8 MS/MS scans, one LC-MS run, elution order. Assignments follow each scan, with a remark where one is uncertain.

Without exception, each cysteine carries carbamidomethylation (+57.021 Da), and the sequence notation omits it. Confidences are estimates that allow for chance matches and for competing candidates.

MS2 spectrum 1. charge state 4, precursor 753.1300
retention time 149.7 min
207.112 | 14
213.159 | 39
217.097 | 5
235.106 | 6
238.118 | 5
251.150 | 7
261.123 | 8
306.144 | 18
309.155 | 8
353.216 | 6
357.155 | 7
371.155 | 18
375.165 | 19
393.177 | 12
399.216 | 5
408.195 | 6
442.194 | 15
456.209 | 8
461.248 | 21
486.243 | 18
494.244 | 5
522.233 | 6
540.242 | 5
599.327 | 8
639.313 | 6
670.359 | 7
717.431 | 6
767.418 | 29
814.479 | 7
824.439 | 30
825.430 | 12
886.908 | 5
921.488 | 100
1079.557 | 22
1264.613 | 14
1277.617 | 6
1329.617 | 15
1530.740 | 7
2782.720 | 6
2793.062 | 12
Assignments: 399.22 -> y3 +HSR; 486.24 -> y4 +S; 599.33 -> y5 +L; 670.36 -> y6 +A; 767.42 -> y7 +P; 824.44 -> y8 +G; 921.49 -> y9 +P; 461.25 -> y9++; 1079.56 -> y11 +GT; 306.14 -> b3 +TGF; 393.18 -> b4 +S; 540.24 -> b5 +F; 375.17 -> b4-H2O; 522.23 -> b5-H2O; 207.11 -> internal-FS-CO; 217.10 -> internal-FS-H2O; 235.11 -> internal-FS; 456.21 -> internal-PTQE
Assignment: TGFSFPTQEPRPQTQNLGTPGPALSHSR isolated at M+1
Confidence in the match: very likely

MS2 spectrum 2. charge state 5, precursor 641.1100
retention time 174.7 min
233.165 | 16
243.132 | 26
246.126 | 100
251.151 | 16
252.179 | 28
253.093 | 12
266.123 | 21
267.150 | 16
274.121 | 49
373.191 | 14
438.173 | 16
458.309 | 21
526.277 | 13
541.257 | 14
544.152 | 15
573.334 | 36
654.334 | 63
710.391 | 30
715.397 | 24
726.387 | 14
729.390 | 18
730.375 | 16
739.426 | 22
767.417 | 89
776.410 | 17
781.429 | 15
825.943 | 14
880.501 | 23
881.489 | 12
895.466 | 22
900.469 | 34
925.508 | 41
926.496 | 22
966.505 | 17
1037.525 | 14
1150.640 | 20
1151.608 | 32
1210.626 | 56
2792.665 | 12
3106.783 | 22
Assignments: 458.31 -> y4; 573.33 -> y5 +D; 710.39 -> y6 +H; 781.43 -> y7 +A; 895.47 -> y8 +N; 966.51 -> y9 +A; 1210.63 -> y11 +PF; 526.28 -> b5; 654.33 -> b6 +Q; 767.42 -> b7 +L; 880.50 -> b8 +I; 233.17 -> a2; 739.43 -> a7; 266.12 -> internal-GHA; 438.17 -> internal-GDHQ
Assignment: LFGHAQLIQ(deam)SDDDIGDHQPFANAHDVLAR
Confidence in the match: long shot
Alternative assignments: LFGHAQLIQSDDDIGDHQ(deam)PFANAHDVLAR (long shot); LFGHAQLIQSDDDIGDHQPFANAHDVLAR isolated at M+1 (long shot)

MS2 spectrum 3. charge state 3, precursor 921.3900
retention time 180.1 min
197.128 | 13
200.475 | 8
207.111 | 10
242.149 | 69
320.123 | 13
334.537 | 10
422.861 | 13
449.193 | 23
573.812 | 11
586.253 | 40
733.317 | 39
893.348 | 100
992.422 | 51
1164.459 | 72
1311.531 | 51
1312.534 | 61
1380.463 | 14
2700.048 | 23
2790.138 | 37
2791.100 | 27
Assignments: 449.19 -> y3 +CNR; 586.25 -> y4 +H; 733.32 -> y5 +F; 893.35 -> y6 +C; 992.42 -> y7 +V; 1164.46 -> y9 +GD; 1311.53 -> y10 +F; 242.15 -> b3 +GLA; 320.12 -> internal-FGD; 1312.53 -> y10 isotope
Assignment: GLAYCETHYN(deam)QLFGDVCFHCNR
Confidence in the match: toss-up
Alternative assignments: GLAYCETHYNQ(deam)LFGDVCFHCNR (long shot); GLAYCETHYNQLFGDVCFHCNR isolated at M+1 (long shot)

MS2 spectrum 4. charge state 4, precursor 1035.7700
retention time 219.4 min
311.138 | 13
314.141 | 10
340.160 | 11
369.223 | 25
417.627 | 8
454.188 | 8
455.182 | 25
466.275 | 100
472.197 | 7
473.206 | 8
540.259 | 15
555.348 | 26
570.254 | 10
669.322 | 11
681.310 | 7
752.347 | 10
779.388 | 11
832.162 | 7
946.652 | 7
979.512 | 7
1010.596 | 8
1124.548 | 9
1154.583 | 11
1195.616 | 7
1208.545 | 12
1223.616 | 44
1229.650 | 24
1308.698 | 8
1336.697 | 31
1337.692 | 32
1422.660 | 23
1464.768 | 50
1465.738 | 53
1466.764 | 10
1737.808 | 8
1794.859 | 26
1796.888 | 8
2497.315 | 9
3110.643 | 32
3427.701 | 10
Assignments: 369.22 -> y3 +PPR; 466.28 -> y4 +P; 540.26 -> y10++; 1208.55 -> y11 +E; 1422.66 -> y13 +TL; 1737.81 -> y16 +ESV; 311.14 -> b2 +YF; 779.39 -> b7; 1124.55 -> b10 +PTF; 1223.62 -> b11 +V; 1336.70 -> b12 +I; 1464.77 -> b13 +Q; 340.16 -> a3; 1195.62 -> a11; 1308.70 -> a12; 570.25 -> internal-PQNTE; 669.32 -> internal-PQNTEV; 1337.69 -> b12 isotope
Assignment: YFGSPARPTFVIQPQNTEVLVGESVTLECSATGHPPPR isolated at M+1
Confidence in the match: toss-up
Alternative assignments: YFGSPARPTFVIQ(deam)PQNTEVLVGESVTLECSATGHPPPR (long shot); YFGSPARPTFVIQPQN(deam)TEVLVGESVTLECSATGHPPPR (long shot); YFGSPARPTFVIQPQ(deam)NTEVLVGESVTLECSATGHPPPR (long shot)

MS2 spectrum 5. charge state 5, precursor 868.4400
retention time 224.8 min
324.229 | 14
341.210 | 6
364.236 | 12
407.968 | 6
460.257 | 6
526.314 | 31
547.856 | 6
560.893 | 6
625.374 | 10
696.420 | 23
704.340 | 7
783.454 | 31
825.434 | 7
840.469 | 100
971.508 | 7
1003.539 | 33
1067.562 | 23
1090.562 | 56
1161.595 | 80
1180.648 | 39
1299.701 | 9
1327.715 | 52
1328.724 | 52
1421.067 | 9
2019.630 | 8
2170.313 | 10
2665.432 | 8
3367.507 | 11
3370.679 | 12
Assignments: 526.31 -> y4; 625.37 -> y5 +V; 696.42 -> y6 +A; 783.45 -> y7 +S; 840.47 -> y8 +G; 1003.54 -> y9 +Y; 1090.56 -> y10 +S; 1161.60 -> y11 +A; 364.24 -> b3 +LLH; 1067.56 -> b9; 1180.65 -> b10 +L; 1327.72 -> b11 +F; 324.23 -> internal-PII; 1328.72 -> b11 isotope
Assignment: LLHYRPSAELFPIIVSQDCGHEETAQAIASYGSAVTHIR isolated at M+1
Confidence in the match: likely
Alternative assignments: LLHYRPSAELFPIIVSQ(deam)DCGHEETAQAIASYGSAVTHIR (long shot); LLHYRPSAELFPIIVSQDCGHEETAQ(deam)AIASYGSAVTHIR (long shot)

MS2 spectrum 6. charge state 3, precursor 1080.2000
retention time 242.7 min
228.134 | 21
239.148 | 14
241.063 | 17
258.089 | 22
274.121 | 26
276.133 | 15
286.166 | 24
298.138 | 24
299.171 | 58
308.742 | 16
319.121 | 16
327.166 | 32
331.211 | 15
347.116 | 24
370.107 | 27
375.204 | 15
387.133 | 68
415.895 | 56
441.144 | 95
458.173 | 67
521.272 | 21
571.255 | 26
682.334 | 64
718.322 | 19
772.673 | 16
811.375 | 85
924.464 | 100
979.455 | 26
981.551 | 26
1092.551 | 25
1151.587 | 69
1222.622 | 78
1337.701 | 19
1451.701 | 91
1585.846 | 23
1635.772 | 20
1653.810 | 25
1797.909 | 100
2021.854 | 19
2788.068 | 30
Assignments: 682.33 -> y5; 811.38 -> y6 +E; 924.46 -> y7 +L; 1151.59 -> y9 +NL; 1222.62 -> y10 +A; 1451.70 -> y12 +ND; 299.17 -> b3 +GQI
Assignment: GQICWYQKPGVGLDAINDANLLEACIYR isolated at M+1
Confidence in the match: very likely

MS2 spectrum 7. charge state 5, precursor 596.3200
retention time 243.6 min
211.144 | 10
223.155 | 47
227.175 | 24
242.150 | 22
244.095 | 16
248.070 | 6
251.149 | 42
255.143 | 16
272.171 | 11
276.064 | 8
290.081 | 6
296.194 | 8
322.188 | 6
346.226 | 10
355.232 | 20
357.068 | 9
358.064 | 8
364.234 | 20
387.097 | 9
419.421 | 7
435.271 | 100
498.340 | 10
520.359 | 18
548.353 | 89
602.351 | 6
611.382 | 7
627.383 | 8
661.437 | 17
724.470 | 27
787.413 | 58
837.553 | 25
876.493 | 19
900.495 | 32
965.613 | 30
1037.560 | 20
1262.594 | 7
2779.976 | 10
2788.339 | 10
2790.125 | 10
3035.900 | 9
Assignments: 272.17 -> y2 +PR; 498.34 -> y4 +LL; 627.38 -> y5 +E; 787.41 -> y6 +C; 900.50 -> y7 +L; 1037.56 -> y8 +H; 251.15 -> b2 +HI; 364.23 -> b3 +L; 435.27 -> b4 +A; 548.35 -> b5 +I; 661.44 -> b6 +L; 255.14 -> y2-NH3; 346.23 -> b3-H2O; 223.16 -> a2; 520.36 -> a5; 211.14 -> internal-PI; 227.18 -> internal-IL; 248.07 -> internal-DC-CO; 276.06 -> internal-DC; 290.08 -> internal-CE
Assignment: HILAILQ(deam)DCPSLRPPIDHLCELLPR
Confidence in the match: likely
Alternative assignments: HILAILQDCPSLRPPIDHLCELLPR isolated at M+1 (long shot)
A deamidated peptide is hard to tell from a heavier isotope of the unmodified one.

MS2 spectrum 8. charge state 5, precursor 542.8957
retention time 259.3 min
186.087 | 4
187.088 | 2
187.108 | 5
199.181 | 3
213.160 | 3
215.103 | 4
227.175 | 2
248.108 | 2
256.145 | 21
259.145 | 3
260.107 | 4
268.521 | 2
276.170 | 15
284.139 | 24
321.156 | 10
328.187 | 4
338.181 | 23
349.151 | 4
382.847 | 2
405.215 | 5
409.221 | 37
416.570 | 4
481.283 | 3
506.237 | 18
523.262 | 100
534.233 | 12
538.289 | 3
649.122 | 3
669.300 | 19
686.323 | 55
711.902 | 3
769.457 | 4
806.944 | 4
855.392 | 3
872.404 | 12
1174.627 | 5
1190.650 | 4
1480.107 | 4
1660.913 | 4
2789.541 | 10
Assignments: 338.18 -> y2 +YR; 409.22 -> y3 +A; 523.26 -> y4 +N; 686.32 -> y5 +Y; 872.40 -> y6 +W; 276.17 -> b2 +FK; 405.22 -> b3 +E; 321.16 -> y2-NH3; 506.24 -> y4-NH3; 669.30 -> y5-NH3; 259.15 -> b2-NH3; 186.09 -> internal-NA; 187.11 -> internal-DV-CO; 199.18 -> internal-LL-CO; 213.16 -> internal-VL; 215.10 -> internal-DV; 227.18 -> internal-LL; 256.15 -> internal-PW-CO; 284.14 -> internal-PW; 328.19 -> internal-DVL; 349.15 -> internal-YNA
Assignment: FKEEGVRDVLKDVLLPWYNAYR
Confidence in the match: very likely

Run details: This one is from Homo sapiens. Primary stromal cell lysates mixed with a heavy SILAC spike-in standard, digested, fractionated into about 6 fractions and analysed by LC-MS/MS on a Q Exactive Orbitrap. Conditions of this sample: method: SILAC spike-in standard, Q Exactive LC-MS/MS. Proteins were cut into peptides with trypsin. Peptide fragmentation: HCD.